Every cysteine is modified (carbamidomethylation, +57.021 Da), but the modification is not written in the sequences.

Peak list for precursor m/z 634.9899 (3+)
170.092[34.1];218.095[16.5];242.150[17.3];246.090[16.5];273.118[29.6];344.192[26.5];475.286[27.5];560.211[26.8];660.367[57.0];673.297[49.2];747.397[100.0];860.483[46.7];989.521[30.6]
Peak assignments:
475.286 y4
660.367 y6
747.397 y7
860.483 y8
989.521 y9
246.090 b2
560.211 b5
673.297 b6
344.192 y3-H2O
218.095 a2
242.150 internal QI
273.118 internal SGQ
Best hit: NMADQIIQEISGQIQSK
Probability: 99%
Mods: none | Theoretical neutral mass: 1901.9517 Da | Precursor mass error: -2.0 ppm | Bond coverage: 8 of 16 | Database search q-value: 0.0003 | Protein match: Transketolase (TKT, Q6B855) | Protein positions: 265-281 | Organism: Bos taurus | Neutral mass: 1901.948 Da | Order taken from the database: N1-M2, A3-Q5, I7-Q8, G12-Q13, I14-K17

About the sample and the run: The analysed material came from Bos taurus. The sample: strain: TBL20 (BL20 infected with Theileria annulata Hissar); material: extracellular vesicles from culture supernatant; treatment: Theileria annulata infection; time: 12 hours conditioning; medium: RPMI with 20% EV-depleted fetal calf serum; extract: ultracentrifugation EV pellet, tryptic digest. Peptides were produced with trypsin as the protease. What were the spectra measured on? Q Exactive.